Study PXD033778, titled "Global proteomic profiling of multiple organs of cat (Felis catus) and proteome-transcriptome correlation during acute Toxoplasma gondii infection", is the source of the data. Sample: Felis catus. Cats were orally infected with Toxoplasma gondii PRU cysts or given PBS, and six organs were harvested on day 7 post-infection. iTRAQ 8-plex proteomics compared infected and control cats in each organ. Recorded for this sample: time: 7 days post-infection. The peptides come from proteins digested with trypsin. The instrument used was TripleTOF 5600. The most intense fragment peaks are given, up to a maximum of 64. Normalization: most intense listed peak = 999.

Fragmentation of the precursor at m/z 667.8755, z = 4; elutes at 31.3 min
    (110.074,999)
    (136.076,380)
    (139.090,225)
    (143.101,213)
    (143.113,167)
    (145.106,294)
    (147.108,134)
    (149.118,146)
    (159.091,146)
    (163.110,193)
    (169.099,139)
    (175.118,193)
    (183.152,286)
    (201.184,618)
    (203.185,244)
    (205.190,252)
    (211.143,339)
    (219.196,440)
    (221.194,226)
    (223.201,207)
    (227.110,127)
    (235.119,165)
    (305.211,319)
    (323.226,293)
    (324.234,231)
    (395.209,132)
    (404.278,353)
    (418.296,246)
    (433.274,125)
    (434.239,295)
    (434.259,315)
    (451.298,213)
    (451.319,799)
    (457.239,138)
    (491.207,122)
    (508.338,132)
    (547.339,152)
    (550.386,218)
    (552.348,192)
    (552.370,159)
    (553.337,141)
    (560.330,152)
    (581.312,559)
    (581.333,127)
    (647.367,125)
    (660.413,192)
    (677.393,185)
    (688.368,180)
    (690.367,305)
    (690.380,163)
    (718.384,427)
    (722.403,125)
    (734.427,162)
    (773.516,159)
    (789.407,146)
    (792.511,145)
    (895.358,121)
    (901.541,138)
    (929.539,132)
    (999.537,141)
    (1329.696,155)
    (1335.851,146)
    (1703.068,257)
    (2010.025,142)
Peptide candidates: {"[iTRAQ8plex]-EFHAPLIIDENGVHELVK[iTRAQ8plex]": 0.99}
Mods: an iTRAQ 8-plex tag on the N-terminus and an iTRAQ 8-plex tag on K18; Formula: C108[13C]14H194N30[15N]2O34; Calculated monoisotopic mass: 2667.4846 Da; Backbone bonds with an ion: 9 of 17; From protein: UDP-N-acetylglucosamine pyrophosphorylase 1 (UAP1, A0ABI7X729); Position in protein: 531-548; Stretches of unproven order: P5-L6, D9-H14, E15-L16
Ions assigned:
immonium H	110.074
tag ion	305.211
b4(2+)	395.209
b1	434.259
y1	451.319
y2	550.386
a2	553.337
b2	581.333
a3	690.380
b3	718.384
y10(2+)	722.403
b4	789.407
y4	792.511
b6	999.537